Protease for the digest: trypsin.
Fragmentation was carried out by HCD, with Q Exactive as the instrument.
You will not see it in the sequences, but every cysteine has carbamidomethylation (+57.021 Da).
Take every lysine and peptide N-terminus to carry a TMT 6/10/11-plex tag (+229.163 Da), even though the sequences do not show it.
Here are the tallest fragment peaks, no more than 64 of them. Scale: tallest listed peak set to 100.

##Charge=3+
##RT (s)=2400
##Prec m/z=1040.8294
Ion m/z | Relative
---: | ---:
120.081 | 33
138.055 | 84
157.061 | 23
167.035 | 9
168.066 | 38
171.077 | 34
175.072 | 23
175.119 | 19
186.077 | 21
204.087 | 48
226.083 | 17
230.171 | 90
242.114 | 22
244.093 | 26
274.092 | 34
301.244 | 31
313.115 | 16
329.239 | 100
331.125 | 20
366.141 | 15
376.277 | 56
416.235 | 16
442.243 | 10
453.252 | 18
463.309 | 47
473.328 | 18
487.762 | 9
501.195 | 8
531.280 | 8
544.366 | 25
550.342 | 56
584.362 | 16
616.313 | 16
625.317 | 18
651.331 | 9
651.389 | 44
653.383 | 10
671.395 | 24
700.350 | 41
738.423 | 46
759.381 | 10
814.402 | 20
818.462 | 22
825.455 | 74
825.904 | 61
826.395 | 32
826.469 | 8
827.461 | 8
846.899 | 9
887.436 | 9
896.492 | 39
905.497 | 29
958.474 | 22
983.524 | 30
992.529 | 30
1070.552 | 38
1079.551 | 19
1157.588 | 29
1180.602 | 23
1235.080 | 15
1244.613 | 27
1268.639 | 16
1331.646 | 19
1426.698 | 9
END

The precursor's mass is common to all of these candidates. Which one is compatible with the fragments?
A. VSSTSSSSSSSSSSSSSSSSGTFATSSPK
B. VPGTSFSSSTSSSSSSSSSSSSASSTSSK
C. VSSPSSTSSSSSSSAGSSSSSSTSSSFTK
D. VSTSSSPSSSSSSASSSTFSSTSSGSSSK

Option B, VPGTSFSSSTSSSSSSSSSSSSASSTSSK.

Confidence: 0.99
Peak annotations: 329.239 [b1], 230.171 [cleaved tag], 825.455 [y6], 376.277 [y1], 550.342 [y3], 463.309 [y2], 738.423 [y5], 651.389 [y4], 896.492 [y7], 1070.552 [y9], 120.081 [imm F], 301.244 [a1], 992.529 [b8], 983.524 [y8], 905.497 [b7], 1157.588 [y10], 1244.613 [y11], 671.395 [b5], 157.061 [int(SS-H2O)], 1180.602 [b10], 175.072 [int(SS)], 818.462 [b6], 1331.646 [y12], 1079.551 [b9], 584.362 [b4], 653.383 [b5-H2O]